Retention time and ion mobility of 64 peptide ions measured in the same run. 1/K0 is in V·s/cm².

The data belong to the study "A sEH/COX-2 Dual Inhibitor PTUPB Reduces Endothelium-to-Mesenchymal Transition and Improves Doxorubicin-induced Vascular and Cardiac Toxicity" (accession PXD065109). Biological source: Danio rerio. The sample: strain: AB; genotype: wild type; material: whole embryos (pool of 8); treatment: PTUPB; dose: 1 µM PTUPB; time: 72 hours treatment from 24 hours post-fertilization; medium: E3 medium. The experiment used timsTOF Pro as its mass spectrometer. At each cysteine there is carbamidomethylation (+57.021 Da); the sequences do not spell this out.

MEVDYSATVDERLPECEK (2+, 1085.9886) RT 60.9 min; 1/K0 = 1.204
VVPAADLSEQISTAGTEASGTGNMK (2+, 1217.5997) RT 53.9 min; 1/K0 = 1.214
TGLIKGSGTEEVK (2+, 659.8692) RT 23.7 min; 1/K0 = 0.946
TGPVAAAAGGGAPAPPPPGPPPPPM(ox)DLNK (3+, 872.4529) RT 47.2 min; 1/K0 = 0.948
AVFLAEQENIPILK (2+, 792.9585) RT 67.5 min; 1/K0 = 1.048
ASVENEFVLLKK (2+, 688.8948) RT 67.8 min; 1/K0 = 0.955
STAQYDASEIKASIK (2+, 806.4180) RT 59.8 min; 1/K0 = 1.038
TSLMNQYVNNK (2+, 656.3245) RT 30.1 min; 1/K0 = 0.905
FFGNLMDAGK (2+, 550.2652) RT 64.9 min; 1/K0 = 0.838
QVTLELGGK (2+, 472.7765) RT 31.9 min; 1/K0 = 0.786
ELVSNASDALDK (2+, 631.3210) RT 46.5 min; 1/K0 = 0.900
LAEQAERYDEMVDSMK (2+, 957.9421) RT 63.7 min; 1/K0 = 1.132
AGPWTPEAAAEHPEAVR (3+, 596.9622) RT 67.6 min; 1/K0 = 0.844
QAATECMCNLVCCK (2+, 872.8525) RT 48.3 min; 1/K0 = 1.042
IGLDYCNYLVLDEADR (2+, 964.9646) RT 67.0 min; 1/K0 = 1.117
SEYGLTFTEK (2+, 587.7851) RT 55.7 min; 1/K0 = 0.872
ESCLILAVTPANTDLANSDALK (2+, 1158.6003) RT 65.4 min; 1/K0 = 1.259
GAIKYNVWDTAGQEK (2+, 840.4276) RT 67.6 min; 1/K0 = 1.055
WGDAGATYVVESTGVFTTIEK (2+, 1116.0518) RT 67.3 min; 1/K0 = 1.203
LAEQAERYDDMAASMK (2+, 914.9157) RT 61.4 min; 1/K0 = 1.121
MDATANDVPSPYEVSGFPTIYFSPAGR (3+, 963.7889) RT 67.1 min; 1/K0 = 0.961
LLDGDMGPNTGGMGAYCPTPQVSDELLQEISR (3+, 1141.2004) RT 66.8 min; 1/K0 = 1.058
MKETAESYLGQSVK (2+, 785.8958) RT 62.5 min; 1/K0 = 1.037
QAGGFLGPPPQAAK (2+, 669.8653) RT 54.2 min; 1/K0 = 0.920
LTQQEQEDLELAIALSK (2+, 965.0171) RT 66.8 min; 1/K0 = 1.126
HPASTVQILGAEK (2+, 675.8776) RT 29.2 min; 1/K0 = 0.933
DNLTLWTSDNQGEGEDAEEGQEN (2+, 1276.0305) RT 42.3 min; 1/K0 = 1.198
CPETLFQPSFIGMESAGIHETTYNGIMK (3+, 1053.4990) RT 68.0 min; 1/K0 = 1.046
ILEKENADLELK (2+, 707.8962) RT 64.5 min; 1/K0 = 0.984
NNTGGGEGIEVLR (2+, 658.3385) RT 31.8 min; 1/K0 = 0.903
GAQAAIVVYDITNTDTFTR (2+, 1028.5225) RT 66.3 min; 1/K0 = 1.227
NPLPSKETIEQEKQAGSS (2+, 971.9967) RT 56.7 min; 1/K0 = 1.111
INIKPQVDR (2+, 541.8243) RT 25.4 min; 1/K0 = 0.877
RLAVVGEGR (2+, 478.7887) RT 22.9 min; 1/K0 = 0.828
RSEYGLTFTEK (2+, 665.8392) RT 31.6 min; 1/K0 = 0.931
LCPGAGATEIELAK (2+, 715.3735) RT 54.4 min; 1/K0 = 0.971
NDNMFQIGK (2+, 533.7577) RT 34.3 min; 1/K0 = 0.819
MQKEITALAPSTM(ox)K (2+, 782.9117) RT 62.2 min; 1/K0 = 1.025
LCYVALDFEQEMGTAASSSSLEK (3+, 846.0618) RT 66.8 min; 1/K0 = 1.038
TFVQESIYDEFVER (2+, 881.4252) RT 67.0 min; 1/K0 = 1.065
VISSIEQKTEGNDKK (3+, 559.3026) RT 20.7 min; 1/K0 = 0.800
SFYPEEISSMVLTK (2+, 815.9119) RT 67.4 min; 1/K0 = 1.011
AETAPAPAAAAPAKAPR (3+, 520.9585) RT 23.4 min; 1/K0 = 0.884
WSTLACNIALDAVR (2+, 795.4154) RT 67.4 min; 1/K0 = 1.000
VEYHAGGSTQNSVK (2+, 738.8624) RT 19.2 min; 1/K0 = 0.959
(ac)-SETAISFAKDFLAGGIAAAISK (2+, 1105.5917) RT 68.5 min; 1/K0 = 1.274
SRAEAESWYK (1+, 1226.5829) RT 63.0 min; 1/K0 = 1.489
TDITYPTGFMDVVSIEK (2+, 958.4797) RT 67.3 min; 1/K0 = 1.117
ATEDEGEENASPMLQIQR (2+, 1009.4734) RT 50.3 min; 1/K0 = 1.102
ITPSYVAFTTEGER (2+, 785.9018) RT 57.3 min; 1/K0 = 1.002
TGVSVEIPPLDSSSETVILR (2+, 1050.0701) RT 66.9 min; 1/K0 = 1.161
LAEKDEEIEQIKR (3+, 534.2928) RT 24.6 min; 1/K0 = 0.811
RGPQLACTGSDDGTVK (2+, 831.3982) RT 23.1 min; 1/K0 = 1.033
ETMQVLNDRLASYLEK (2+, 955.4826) RT 66.4 min; 1/K0 = 1.136
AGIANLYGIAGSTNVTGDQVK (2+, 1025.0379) RT 60.6 min; 1/K0 = 1.161
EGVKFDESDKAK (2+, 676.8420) RT 20.7 min; 1/K0 = 0.931
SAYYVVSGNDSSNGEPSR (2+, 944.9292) RT 41.1 min; 1/K0 = 1.058
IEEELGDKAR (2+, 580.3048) RT 21.4 min; 1/K0 = 0.891
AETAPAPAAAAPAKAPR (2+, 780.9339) RT 23.4 min; 1/K0 = 1.003
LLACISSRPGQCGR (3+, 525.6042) RT 64.3 min; 1/K0 = 0.765
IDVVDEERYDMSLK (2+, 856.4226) RT 64.4 min; 1/K0 = 1.126
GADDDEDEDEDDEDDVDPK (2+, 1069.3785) RT 22.0 min; 1/K0 = 1.066
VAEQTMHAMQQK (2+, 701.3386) RT 21.3 min; 1/K0 = 0.983
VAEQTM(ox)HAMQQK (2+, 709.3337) RT 17.7 min; 1/K0 = 0.961